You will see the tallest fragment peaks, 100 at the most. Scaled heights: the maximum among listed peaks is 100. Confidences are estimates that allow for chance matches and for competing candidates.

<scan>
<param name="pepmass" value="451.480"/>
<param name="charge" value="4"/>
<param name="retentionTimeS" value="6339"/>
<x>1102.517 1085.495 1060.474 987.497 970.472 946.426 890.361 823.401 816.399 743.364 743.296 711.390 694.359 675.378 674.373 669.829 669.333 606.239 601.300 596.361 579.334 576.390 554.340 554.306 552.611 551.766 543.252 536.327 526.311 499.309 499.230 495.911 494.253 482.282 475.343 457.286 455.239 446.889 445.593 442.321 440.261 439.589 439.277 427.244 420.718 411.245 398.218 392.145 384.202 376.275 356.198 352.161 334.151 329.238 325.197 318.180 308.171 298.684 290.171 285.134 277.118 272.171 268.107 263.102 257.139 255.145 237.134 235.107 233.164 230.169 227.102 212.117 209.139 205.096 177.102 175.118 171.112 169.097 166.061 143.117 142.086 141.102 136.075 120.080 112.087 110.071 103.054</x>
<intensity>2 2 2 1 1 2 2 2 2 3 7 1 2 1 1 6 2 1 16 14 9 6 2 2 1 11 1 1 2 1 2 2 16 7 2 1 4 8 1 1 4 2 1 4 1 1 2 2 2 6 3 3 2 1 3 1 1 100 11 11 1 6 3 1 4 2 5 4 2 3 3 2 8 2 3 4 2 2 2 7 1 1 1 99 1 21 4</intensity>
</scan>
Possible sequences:
#1 FGLFHVDFEDPARPR: 0.99
Modified residues: none | Calculated monoisotopic mass: 1801.8900 Da | Backbone bonds with an ion: 13 of 14 | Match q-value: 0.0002 | Protein match: Glucosylceramidase beta 3 (gene/pseudogene) (GBA3, A0ABI7ZG03) | Protein positions: 433-447 | Protein's organism: Felis catus | Neutral mass: 1801.891 Da
Peaks accounted for:
ion	m/z
y1	175.118
y2	272.171
y4	499.309
y5	596.361
y5++	298.684
y6	711.390
y6++	356.198
y7++	420.718
y8	987.497
y8++	494.253
y9	1102.517
y9++	551.766
y10++	601.300
y11++	669.829
y11+++	446.889
y12++	743.364
y12+++	495.911
y14+++	552.611
b2	205.096
b3	318.180
b7	816.399
y2-NH3	255.145
y3-NH3	411.245
y4-NH3	482.282
y5-NH3	579.334
y5-NH3++	290.171
y6-NH3	694.359
y7-NH3	823.401
y8-NH3	970.472
y9-NH3	1085.495
y9-NH3++	543.252
a2	177.102
PA-CO internal	141.102
GL-CO internal	143.117
PA internal	169.097
GL internal	171.112
HV-CO internal	209.139
DF-CO internal	235.107
HV internal	237.134
FH-CO internal	257.139
DF internal	263.102
FE internal	277.118
FH internal	285.134
PAR internal	325.197
HVD internal	352.161
FHV internal	384.202
DFE internal	392.145
LFH internal	398.218
GLFH internal	455.239
FHVD internal	499.230
H immonium	110.071
R-NH3 immonium	112.087
F immonium	120.080

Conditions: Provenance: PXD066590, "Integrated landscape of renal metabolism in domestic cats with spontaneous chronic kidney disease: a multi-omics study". Sample from Felis catus. The sample: material: kidney cortex. Cleaved with trypsin. Spectra from Orbitrap Fusion Lumos.